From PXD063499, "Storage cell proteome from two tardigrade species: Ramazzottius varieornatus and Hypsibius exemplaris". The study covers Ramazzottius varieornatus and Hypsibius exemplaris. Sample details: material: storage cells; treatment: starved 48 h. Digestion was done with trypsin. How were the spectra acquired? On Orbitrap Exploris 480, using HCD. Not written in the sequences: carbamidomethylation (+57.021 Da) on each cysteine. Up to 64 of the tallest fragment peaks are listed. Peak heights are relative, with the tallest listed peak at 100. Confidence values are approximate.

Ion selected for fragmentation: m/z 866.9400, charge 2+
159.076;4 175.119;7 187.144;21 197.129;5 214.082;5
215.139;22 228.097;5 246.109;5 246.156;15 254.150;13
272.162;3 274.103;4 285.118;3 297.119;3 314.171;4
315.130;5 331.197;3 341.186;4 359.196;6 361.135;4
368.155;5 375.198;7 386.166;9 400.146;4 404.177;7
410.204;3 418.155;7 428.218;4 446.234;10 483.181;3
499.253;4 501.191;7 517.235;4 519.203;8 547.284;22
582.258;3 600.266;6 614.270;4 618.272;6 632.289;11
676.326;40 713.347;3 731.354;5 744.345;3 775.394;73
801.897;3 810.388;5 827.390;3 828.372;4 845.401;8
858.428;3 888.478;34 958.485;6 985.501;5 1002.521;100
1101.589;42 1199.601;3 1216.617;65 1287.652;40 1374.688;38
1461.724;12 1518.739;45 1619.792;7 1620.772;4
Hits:
* ITGSSADVNIVETAEAR (very high, 99%)
Modifications: none | Error: +0.9 ppm | Cleavages seen: 15 of 16 | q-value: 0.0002 | Taxon: Ramazzottius varieornatus | Order taken from the database: S5-A6
Ions assigned: {"175.119": "y1+", "246.156": "y2+", "375.198": "y3+", "446.234": "y4+", "547.284": "y5+", "676.326": "y6+", "775.394": "y7+", "888.478": "y8+", "1002.521": "y9+", "1101.589": "y10+", "1216.617": "y11+", "1374.688": "y13+", "1461.724": "y14+", "1518.739": "y15+", "1619.792": "y16+", "215.139": "b2+", "272.162": "b3+", "359.196": "b4+", "632.289": "b7+", "731.354": "b8+", "845.401": "b9+", "958.485": "b10+", "1287.652": "b13+", "985.501": "y9-NH3+", "1199.601": "y11-NH3+", "197.129": "b2-H2O+", "254.150": "b3-H2O+", "341.186": "b4-H2O+", "428.218": "b5-H2O+", "499.253": "b6-H2O+", "713.347": "b8-H2O+", "827.390": "b9-H2O+", "828.372": "b9-NH3+", "187.144": "a2+", "331.197": "a4+", "858.428": "prec-NH3++", "159.076": "int. TG", "228.097": "int. TGS-H2O", "246.109": "int. TGS", "274.103": "int. SAD", "361.135": "int. SSAD"}